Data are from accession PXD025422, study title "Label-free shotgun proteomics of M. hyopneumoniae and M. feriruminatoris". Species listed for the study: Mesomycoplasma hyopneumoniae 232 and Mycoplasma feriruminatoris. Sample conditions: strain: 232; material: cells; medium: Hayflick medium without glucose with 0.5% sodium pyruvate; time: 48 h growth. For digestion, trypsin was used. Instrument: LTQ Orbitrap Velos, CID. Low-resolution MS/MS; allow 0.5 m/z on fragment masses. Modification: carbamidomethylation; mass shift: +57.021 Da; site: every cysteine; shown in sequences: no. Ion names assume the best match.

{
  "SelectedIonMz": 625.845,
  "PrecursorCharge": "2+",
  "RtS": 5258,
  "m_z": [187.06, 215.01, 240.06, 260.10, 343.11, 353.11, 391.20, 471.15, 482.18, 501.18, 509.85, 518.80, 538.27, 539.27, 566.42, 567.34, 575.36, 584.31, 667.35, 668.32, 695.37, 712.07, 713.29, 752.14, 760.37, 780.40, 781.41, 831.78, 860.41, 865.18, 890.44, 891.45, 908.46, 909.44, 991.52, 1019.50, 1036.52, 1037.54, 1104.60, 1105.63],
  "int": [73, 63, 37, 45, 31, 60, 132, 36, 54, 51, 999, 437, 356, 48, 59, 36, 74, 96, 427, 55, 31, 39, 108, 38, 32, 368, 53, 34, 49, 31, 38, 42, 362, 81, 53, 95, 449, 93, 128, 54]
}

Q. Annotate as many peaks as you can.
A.
mz,ion
260.10,y2
391.20,y3
538.27,y4
667.35,y5
780.40,y6
908.46,y7
1036.52,y8
518.80,y8²⁺
575.36,y9²⁺
215.01,b2
343.11,b3
471.15,b4
584.31,b5
713.29,b6
860.41,b7
991.52,b8
1104.60,b9
890.44,y7-H2O
891.45,y7-NH3
1019.50,y8-NH3
509.85,y8-H2O²⁺
695.37,b6-H2O
187.06,a2
539.27,y4+i
668.32,y5+i
781.41,y6+i
909.44,y7+i
1037.54,y8+i
1105.63,b9+i

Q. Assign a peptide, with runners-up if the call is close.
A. TLQQLEFMIK
How sure: 99%
Close rivals: none

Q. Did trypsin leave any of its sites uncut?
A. None present.

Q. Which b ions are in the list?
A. b2, b3, b4, b5, b6, b7, b8 and b9.